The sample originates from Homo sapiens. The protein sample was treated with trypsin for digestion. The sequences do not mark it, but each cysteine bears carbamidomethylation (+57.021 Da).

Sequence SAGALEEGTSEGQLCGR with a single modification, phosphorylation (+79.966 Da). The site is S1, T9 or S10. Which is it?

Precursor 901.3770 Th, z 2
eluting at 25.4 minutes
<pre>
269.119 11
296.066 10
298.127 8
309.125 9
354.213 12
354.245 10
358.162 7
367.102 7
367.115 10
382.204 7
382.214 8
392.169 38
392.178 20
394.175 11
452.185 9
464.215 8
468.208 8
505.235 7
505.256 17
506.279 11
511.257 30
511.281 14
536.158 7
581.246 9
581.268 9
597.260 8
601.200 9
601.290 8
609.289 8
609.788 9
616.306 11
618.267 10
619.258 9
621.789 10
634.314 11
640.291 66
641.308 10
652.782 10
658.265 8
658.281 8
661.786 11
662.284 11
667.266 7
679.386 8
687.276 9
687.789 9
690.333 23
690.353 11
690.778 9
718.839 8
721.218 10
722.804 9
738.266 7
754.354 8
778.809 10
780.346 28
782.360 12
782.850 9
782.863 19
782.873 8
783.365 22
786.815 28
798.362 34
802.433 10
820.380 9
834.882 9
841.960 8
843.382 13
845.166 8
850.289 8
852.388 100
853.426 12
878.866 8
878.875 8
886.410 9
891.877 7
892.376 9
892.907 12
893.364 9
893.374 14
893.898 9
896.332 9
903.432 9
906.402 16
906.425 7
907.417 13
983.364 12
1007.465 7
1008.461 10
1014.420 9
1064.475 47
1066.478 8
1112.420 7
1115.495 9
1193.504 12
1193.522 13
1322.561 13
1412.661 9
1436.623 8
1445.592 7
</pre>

The modified site is S1, giving S(ph)AGALEEGTSEGQLCGR. Judged by y10 at 1064.475, y11 at 1193.522 and y12 at 1322.561, the fit is to S1 and not to T9. The signal assigned to y8 at 906.402, y10 at 1064.475 and y11 at 1193.522 is compatible with S1 and not with S10.

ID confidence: very strong
Peaks accounted for: {"precursor-H3PO4²⁺": 852.388, "b7-H3PO4": 640.291, "y10": 1064.475, "y3": 392.169, "b9-H3PO4": 798.362, "b6-H3PO4": 511.257, "y6": 690.333, "y15²⁺ M+2": 783.365, "y15²⁺ M+1": 782.863, "y4": 505.256, "y8": 906.402, "y11": 1193.522, "y12": 1322.561, "y15²⁺": 782.360, "b10": 983.364, "y12²⁺ M+1": 662.284, "y12²⁺": 661.786, "b3": 296.066, "y12-H2O²⁺": 652.782, "precursor-H2O²⁺": 892.376, "b9": 896.332, "b11-H3PO4": 1014.420, "y11²⁺": 597.260, "y9": 1007.465, "b7": 738.266, "b11": 1112.420, "b4": 367.102, "b5-H3PO4": 382.204}